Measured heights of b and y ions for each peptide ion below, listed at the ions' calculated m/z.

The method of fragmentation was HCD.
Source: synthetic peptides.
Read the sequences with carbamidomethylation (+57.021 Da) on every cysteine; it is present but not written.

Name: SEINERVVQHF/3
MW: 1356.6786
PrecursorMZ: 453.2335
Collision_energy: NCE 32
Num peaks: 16
166.086 297 y1
217.082 613 b2
303.145 604 y2
330.166 17 b3
393.224 25 y6 2+
431.204 51 y3
457.746 111 y7 2+
514.767 554 y8 2+
530.272 56 y4
571.309 999 y9 2+
629.341 53 y5
635.831 179 y10 2+
785.442 29 y6
914.484 53 y7
927.489 23 b8
1028.527 92 y8

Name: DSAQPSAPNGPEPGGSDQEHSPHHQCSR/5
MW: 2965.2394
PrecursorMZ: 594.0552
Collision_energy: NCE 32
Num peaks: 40
175.119 21 y1
203.066 118 b2
262.151 17 y2
274.103 82 b3
344.153 105 y5 2+
382.505 19 y9 3+
402.162 122 b4
412.683 49 y6 2+
422.182 37 y3
461.209 69 y7 2+
468.206 41 y11 3+
499.215 19 b5
504.725 70 y8 2+
506.548 25 y12 3+
535.559 49 y13 3+
550.240 91 y4
554.566 31 y14 3+
573.255 98 y9 2+
573.573 92 y15 3+
605.924 999 y16 3+
637.776 37 y10 2+
657.284 71 b7
681.289 23 y18 3+
687.299 109 y5
700.296 29 y19 3+
701.805 97 y11 2+
759.319 95 y12 2+
770.662 25 y21 3+
794.341 15 y22 3+
802.835 30 y13 2+
824.358 26 y6
831.345 116 y14 2+
859.856 228 y15 2+
908.382 518 y16 2+
921.411 116 y7
925.401 16 b10
972.904 15 y17 2+
1008.443 42 y8
1021.430 17 y18 2+
1145.502 26 y9

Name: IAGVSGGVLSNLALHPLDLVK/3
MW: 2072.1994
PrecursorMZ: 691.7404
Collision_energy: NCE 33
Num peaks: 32
147.113 191 y1
185.128 640 b2
242.150 999 b3
246.181 108 y2
341.218 145 b4
359.265 164 y3
411.248 53 y7 2+
428.250 61 b5
474.292 69 y4
485.272 24 b6
503.308 10 y9 2+
587.376 29 y5
616.872 31 y11 2+
641.362 52 b8
660.388 169 y12 2+
684.429 676 y6
716.930 302 y13 2+
766.464 80 y14 2+
794.975 110 y15 2+
821.488 359 y7
823.485 242 y16 2+
867.001 541 y17 2+
916.536 47 y18 2+
934.572 218 y8
945.046 182 y19 2+
955.521 34 b11
980.565 91 y20 2+
1005.609 309 y9
1118.693 123 y10
1232.736 128 y11
1319.768 276 y12
1432.852 133 y13

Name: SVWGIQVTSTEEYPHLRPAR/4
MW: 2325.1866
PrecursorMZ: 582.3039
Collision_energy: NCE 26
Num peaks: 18
175.119 115 y1
187.108 509 b2
250.159 139 y4 2+
423.756 77 y7 2+
430.208 116 b4
485.916 74 y12 3+
505.288 384 y8 2+
569.809 402 y9 2+
595.308 93 y15 3+
634.331 480 y10 2+
671.351 102 b6
684.855 517 y11 2+
714.036 615 y18 3+
728.371 836 y12 2+
778.894 999 y13 2+
828.429 412 y14 2+
892.458 251 y15 2+
977.511 144 y17 2+

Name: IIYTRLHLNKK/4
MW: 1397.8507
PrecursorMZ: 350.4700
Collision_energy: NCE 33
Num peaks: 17
147.113 519 y1
227.175 37 b2
251.671 35 y4 2+
275.208 403 y2
320.200 33 y5 2+
389.251 396 y3
391.568 150 y9 3+
429.263 27 y10 3+
454.793 48 y7 2+
502.335 312 y4
505.317 641 y8 2+
586.849 999 y9 2+
639.394 109 y5
647.388 75 b5
752.478 130 y6
897.531 20 b7
908.579 22 y7

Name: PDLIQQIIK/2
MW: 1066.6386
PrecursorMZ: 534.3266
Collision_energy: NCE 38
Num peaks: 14
147.113 343 y1
213.087 999 b2
260.197 210 y2
326.171 557 b3
373.281 117 y3
439.255 128 b4
501.340 155 y4
567.314 109 b5
629.398 240 y5
695.372 193 b6
742.482 257 y6
808.456 73 b7
855.566 246 y7
970.593 299 y8

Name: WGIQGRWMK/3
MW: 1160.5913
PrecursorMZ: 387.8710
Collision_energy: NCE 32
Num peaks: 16
147.113 515 y1
244.108 63 b2
278.153 149 y2
339.181 55 y5 2+
349.690 12 b6 2+
357.192 45 b3
403.211 293 y6 2+
442.730 25 b7 2+
459.753 124 y7 2+
464.233 77 y3
488.263 325 y8 2+
620.334 30 y4
677.355 858 y5
698.373 144 b6
805.414 999 y6
918.498 15 y7

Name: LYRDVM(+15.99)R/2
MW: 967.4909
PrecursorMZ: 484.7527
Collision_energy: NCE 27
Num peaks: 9
175.119 768 y1
277.155 58 b2
421.223 630 y3
428.211 63 y6 2+
433.256 70 b3
536.250 118 y4
548.283 999 b4
647.351 70 b5
794.387 410 b6

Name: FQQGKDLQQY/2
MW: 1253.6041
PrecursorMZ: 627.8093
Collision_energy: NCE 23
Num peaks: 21
182.081 110 y1
276.134 999 b2
310.140 506 y2
404.193 200 b3
409.214 10 b7 2+
438.198 87 y3
461.214 29 b4
473.243 195 b8 2+
490.246 63 y8 2+
537.272 741 b9 2+
551.282 17 y4
554.275 105 y9 2+
589.309 45 b5
666.309 19 y5
704.336 59 b6
794.404 44 y6
817.420 202 b7
851.426 434 y7
945.479 819 b8
979.484 715 y8
1073.537 88 b9

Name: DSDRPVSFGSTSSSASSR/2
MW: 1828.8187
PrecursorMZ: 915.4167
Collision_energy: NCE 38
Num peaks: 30
175.119 529 y1
203.066 126 b2
262.151 83 y2
318.093 57 b3
349.183 68 y3
420.220 50 y4
474.194 507 b4
481.222 42 b9 2+
507.252 63 y5
524.738 36 b10 2+
594.284 90 y6
670.315 93 b6
678.823 68 y14 2+
681.316 124 y7
756.874 921 y15 2+
782.364 89 y8
814.387 54 y16 2+
857.903 999 y17 2+
869.396 116 y9
904.416 84 b8
926.417 376 y10
961.437 108 b9
1048.469 99 b10
1073.486 239 y11
1149.517 78 b11
1160.518 471 y12
1236.549 34 b12
1259.586 90 y13
1323.581 31 b13
1356.639 463 y14

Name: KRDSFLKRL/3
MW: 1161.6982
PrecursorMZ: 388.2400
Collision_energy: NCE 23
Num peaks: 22
132.102 17 y1
200.619 70 b3 2+
208.653 30 y3 2+
244.135 10 b4 2+
265.195 117 y4 2+
285.203 18 b2
288.203 57 y2
317.669 95 b5 2+
338.729 44 y5 2+
374.211 73 b6 2+
382.245 999 y6 2+
400.230 362 b3
416.298 558 y3
438.259 21 b7 2+
439.758 26 y7 2+
487.262 27 b4
517.809 67 y8 2+
529.382 385 y4
634.331 108 b5
676.450 30 y5
747.415 23 b6
763.482 57 y6

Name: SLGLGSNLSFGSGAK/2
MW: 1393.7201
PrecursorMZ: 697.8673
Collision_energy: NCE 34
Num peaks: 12
147.113 861 y1
201.123 938 b2
258.145 999 b3
275.171 119 y3
419.225 268 y5
566.293 299 y6
653.325 388 y7
766.409 247 y8
880.452 182 y9
967.484 275 y10
1024.506 663 y11
1194.611 257 y13

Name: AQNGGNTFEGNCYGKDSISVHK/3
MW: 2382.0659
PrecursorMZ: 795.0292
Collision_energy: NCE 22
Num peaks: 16
147.113 26 y1
200.103 418 b2
314.146 74 b3
371.167 35 b4
643.279 27 b7
670.388 18 y6
732.849 83 y13 2+
790.348 27 b8
797.370 87 y14 2+
870.904 115 y15 2+
919.390 23 b9
921.428 136 y16 2+
978.449 81 y17 2+
1006.960 127 y18 2+
1035.471 295 y19 2+
1092.492 999 y20 2+